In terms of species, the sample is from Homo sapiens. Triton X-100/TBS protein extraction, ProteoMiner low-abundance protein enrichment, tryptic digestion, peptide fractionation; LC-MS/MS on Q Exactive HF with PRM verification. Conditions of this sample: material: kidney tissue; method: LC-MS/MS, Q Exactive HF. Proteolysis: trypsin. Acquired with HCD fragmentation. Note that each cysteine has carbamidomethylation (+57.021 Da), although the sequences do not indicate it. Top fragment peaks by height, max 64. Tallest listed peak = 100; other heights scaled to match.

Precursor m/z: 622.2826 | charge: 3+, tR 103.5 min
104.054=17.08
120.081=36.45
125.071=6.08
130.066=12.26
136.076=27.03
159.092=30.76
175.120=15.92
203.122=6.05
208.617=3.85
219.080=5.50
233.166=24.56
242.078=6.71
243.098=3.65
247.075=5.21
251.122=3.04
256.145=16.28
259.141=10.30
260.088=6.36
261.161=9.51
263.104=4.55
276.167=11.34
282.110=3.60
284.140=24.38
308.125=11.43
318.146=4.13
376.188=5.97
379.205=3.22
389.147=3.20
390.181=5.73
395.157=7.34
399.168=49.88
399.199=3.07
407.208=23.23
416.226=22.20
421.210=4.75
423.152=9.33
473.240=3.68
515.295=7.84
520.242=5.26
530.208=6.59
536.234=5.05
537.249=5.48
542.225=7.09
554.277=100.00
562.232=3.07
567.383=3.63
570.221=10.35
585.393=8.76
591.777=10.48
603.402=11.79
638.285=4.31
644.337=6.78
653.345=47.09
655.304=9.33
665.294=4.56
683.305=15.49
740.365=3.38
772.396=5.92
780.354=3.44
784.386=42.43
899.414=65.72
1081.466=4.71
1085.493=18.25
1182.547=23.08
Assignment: IFDSGYPWDMVFMTR
Assignment confidence: 0.99
Mods: none; Monoisotopic mass: 1863.8324 Da; Intensity explained: 81%; Bond coverage: 12 of 14; From protein: Flavin-containing monooxygenase 1 (FMO1, Q01740); Taxon: Homo sapiens
Fragment matches: 554.28 y4; 899.41 y7; 399.17 internal-PWD; 653.35 y5; 784.39 y6; 120.08 imm F; 159.09 imm W; 136.08 imm Y; 233.17 a2; 284.14 internal-PW; 407.21 y3; 1182.55 y9; 1085.49 y8; 104.05 imm M; 256.15 internal-PW-CO; 175.12 y1; 683.31 b6; 308.13 internal-SGY; 276.17 y2; 591.78 y9^2+; 259.14 y2-NH3; 261.16 b2; 423.15 internal-DSGY; 242.08 internal-DSG-H2O; 530.21 internal-PWDM; 260.09 internal-DSG; 376.19 b3; 390.18 y3-NH3; 219.08 internal-DM-CO; 537.25 y4-NH3; 520.24 b5; 247.08 internal-DM; 1081.47 b9; 665.29 b6-H2O; 263.10 internal-FD; 318.15 internal-GYP; 780.35 b7; 562.23 internal-YPWD